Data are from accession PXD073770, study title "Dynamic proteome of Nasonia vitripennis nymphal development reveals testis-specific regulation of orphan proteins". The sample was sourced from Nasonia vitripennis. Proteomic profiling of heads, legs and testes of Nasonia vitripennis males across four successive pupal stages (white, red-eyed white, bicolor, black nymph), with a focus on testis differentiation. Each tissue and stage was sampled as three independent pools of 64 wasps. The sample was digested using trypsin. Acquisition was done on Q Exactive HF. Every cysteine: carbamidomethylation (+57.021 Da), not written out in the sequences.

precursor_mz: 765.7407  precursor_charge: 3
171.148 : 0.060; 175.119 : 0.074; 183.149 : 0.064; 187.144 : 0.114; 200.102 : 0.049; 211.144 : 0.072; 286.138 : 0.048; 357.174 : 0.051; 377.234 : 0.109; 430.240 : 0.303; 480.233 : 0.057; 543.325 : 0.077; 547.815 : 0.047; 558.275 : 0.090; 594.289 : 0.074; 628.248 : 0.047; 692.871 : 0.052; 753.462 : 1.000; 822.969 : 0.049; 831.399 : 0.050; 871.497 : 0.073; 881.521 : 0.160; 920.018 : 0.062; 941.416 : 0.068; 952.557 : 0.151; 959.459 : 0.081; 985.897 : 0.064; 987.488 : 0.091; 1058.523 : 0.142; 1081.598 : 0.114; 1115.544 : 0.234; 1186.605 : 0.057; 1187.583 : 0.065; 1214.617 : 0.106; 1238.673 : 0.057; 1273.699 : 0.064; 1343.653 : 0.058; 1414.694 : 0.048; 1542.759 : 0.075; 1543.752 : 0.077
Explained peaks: 175.12 = y1, 430.24 = y4, 543.33 = y5, 753.46 = y7, 377.23 = y7^2, 881.52 = y8, 952.56 = y9, 1081.60 = y10, 987.49 = b9, 1058.52 = b10, 1115.54 = b11, 558.28 = b11^2, 1214.62 = b12, 1343.65 = b13, 1414.69 = b14, 1542.76 = b15, 183.15 = int PL-28, 200.10 = int AQ, 211.14 = int PL, 286.14 = int GVE, 357.17 = int AGVE, 1543.75 = b15 isotope
Sequence: GVPERVDYAAGVEAQPLLPSAR
Match confidence: probable, 90%
Calculated mass: 2294.2019 Da; Precursor mass error: -0.7 ppm; Explained intensity: 74%; Cleavages seen: 10 of 21; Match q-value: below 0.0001; Protein match: Cadherin domain-containing protein (100118623, A0A7M7IVW8); Precursor neutral mass: 2294.200 Da; Stretches of unproven order: G1-A9, P16-L17, P19-A21